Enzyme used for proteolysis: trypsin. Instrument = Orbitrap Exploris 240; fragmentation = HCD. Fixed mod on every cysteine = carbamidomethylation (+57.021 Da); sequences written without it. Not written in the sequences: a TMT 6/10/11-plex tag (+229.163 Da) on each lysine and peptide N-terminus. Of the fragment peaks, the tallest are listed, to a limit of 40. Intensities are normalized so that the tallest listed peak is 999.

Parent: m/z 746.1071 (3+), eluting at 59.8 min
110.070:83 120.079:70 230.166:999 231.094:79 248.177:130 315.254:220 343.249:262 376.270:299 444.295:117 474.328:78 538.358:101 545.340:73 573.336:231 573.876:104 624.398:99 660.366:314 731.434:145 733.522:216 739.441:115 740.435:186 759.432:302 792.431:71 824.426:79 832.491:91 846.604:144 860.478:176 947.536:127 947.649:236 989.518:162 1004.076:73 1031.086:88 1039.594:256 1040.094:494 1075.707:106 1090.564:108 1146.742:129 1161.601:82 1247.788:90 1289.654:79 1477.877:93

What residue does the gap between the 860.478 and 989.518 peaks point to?
The separation is 129.040, consistent with glutamate (E) at residue mass 129.043.

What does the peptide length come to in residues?
Number of residues: 14.

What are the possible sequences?
ITESVTETAQTIKK [0.99]

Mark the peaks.
tag ion (230.166), TE internal (231.094), a1 (315.254), b1 (343.249), y1 (376.270), b2 (444.295), y4^2 (474.328), y5^2 (538.358), a3 (545.340), b3 (573.336), y6^2 (573.876), y7^2 (624.398), b4 (660.366), a5 (731.434), y2 (733.522), y9^2 (739.441), precursor-17^3 (740.435), b5 (759.432), y11^2 (832.491), y3 (846.604), b6 (860.478), y13^2 (947.536), y4 (947.649), b7 (989.518), y5 (1075.707), b8 (1090.564), y6 (1146.742), b9 (1161.601), y7 (1247.788), b10 (1289.654), y9 (1477.877)